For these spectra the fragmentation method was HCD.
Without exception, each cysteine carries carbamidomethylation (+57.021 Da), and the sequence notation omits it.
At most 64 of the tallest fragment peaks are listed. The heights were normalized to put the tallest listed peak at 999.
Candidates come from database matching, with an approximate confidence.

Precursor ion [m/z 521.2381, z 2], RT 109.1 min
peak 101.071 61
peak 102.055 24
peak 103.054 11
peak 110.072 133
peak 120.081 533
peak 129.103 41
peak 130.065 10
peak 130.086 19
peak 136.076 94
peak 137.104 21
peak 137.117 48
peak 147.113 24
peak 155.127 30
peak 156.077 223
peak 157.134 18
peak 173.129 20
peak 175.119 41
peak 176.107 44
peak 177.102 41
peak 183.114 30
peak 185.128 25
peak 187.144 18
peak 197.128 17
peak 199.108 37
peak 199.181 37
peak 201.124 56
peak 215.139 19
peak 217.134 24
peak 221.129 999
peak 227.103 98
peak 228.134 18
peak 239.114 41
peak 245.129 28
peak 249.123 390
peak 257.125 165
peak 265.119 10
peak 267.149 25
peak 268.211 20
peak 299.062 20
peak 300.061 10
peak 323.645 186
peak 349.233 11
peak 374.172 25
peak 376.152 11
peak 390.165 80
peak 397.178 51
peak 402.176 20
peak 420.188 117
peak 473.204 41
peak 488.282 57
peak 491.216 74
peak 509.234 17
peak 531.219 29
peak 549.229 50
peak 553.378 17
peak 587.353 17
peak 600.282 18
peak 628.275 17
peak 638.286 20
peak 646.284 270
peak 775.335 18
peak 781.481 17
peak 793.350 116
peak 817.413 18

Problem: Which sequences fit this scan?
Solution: TFFPEYTH
Probability: 99%

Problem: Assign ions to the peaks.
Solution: a2 at 221.129 | Imm-F at 120.081 | b2 at 249.123 | y5 at 646.284 | y1 at 156.077 | y5^2 at 323.645 | y2 at 257.125 | Imm-H at 110.072 | y3 at 420.188 | y6 at 793.350 | int(PE) at 227.103 | Imm-Y at 136.076 | int(PEY) at 390.165 | int(PEYT) at 491.216 | y6^2 at 397.178 | y4 at 549.229 | y2-H2O at 239.114 | int(PE-CO) at 199.108 | y4-H2O at 531.219 | int(FP) at 245.129 | int(FPE) at 374.172 | Imm-E at 102.055 | int(FP-CO) at 217.134 | y3-H2O at 402.176 | y6-H2O at 775.335 | y5-H2O at 628.275 | int(YT) at 265.119

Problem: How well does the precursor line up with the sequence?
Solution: The m/z calculates to 521.2374, so the error is +1.2 ppm.